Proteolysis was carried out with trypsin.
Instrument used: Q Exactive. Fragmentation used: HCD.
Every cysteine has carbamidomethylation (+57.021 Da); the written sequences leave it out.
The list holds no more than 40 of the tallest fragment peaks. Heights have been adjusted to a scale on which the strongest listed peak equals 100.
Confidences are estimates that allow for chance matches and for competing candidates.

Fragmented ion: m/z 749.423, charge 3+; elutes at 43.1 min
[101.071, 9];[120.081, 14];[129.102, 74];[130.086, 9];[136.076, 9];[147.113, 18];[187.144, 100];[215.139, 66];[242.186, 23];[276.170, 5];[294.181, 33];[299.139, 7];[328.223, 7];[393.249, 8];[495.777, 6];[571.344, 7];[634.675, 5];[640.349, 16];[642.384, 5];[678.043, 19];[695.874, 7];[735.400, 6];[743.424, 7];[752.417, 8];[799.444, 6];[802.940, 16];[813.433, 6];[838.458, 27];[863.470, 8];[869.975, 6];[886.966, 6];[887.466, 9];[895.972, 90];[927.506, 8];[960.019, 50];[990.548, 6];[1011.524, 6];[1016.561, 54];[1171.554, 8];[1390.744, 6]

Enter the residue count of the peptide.
Residues: 20.

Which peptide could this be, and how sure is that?
- TILKDATLTALDRGQQQVFK	99%

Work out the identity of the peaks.
y1 147.113
y2 294.181
y3 393.249
y8 990.548
y8++ 495.777
y12 1390.744
y12++ 695.874
y13++ 752.417
y14++ 802.940
y15++ 838.458
y16++ 895.972
y17++ 960.019
y17+++ 640.349
y18++ 1016.561
y18+++ 678.043
b2 215.139
b3 328.223
b5 571.344
b6 642.384
b7 743.424
b15++ 799.444
b16++ 863.470
b17++ 927.506
y1-H2O 129.102
y1-NH3 130.086
y2-H2O 276.170
y16-H2O++ 886.966
y16-NH3++ 887.466
a2 187.144
int. LK 242.186
imm Q 101.071
imm F 120.081